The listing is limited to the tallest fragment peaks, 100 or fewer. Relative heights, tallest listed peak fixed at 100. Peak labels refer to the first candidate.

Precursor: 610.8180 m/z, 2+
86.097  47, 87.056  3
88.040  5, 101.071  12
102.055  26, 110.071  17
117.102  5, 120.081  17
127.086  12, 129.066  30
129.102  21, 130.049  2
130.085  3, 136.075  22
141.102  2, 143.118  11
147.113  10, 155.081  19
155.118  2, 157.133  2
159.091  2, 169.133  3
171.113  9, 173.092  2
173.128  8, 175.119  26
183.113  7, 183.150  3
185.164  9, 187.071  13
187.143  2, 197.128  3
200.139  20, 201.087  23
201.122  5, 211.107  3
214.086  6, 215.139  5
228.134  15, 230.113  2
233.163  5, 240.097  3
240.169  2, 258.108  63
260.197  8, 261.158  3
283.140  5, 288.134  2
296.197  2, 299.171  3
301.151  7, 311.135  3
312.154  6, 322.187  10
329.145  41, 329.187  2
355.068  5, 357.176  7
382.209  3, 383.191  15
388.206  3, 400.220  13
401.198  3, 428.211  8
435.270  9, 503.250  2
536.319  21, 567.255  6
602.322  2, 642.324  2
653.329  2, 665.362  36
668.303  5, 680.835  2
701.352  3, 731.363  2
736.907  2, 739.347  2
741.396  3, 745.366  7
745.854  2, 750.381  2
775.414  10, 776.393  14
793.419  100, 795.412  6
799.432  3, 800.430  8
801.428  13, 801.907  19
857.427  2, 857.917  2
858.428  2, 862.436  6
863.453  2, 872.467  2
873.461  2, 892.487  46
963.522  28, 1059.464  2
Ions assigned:
  175.12 y1
  322.19 y2
  435.27 y3
  536.32 y4
  665.36 y5
  793.42 y6
  892.49 y7
  963.52 y8
  129.07 b2
  258.11 b3
  329.15 b4
  428.21 b5
  775.41 y6-H2O
  776.39 y6-NH3
  388.21 y6-H2O^2
  240.10 b3-H2O
  311.14 b4-H2O
  101.07 a2
  230.11 a3
  301.15 a4
  400.22 a5
  143.12 internal-AV-CO
  171.11 internal-AV
  173.09 internal-EA-CO
  187.07 internal-GE
  187.14 internal-TL-CO
  197.13 internal-TL-H2O
  200.14 internal-VQ-CO
  201.09 internal-EA
  215.14 internal-TL
  228.13 internal-VQ
  233.16 internal-LF-CO
  261.16 internal-LF
  299.17 internal-AVQ
  357.18 internal-VQE
  86.10 imm. L/I
  102.06 imm. E
  120.08 imm. F
First choice: AGEAVQETLFR, 99%
Elemental formula: C53H85N15O18
Monoisotopic mass: 1219.6197 Da
Error: +1.4 ppm
From protein: CHK kinase-like domain-containing protein (A0A7M7GAM1)
Location: 192-202
Precursor neutral mass: 1219.621 Da
Stretches of unproven order: A1-G2

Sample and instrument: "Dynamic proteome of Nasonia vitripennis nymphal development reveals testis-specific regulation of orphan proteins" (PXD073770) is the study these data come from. Sample species: Nasonia vitripennis. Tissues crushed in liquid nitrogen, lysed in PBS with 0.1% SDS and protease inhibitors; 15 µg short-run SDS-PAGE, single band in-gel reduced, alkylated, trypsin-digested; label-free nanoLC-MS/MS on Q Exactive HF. Protease used: trypsin. Measurements were performed with Q Exactive HF as the instrument.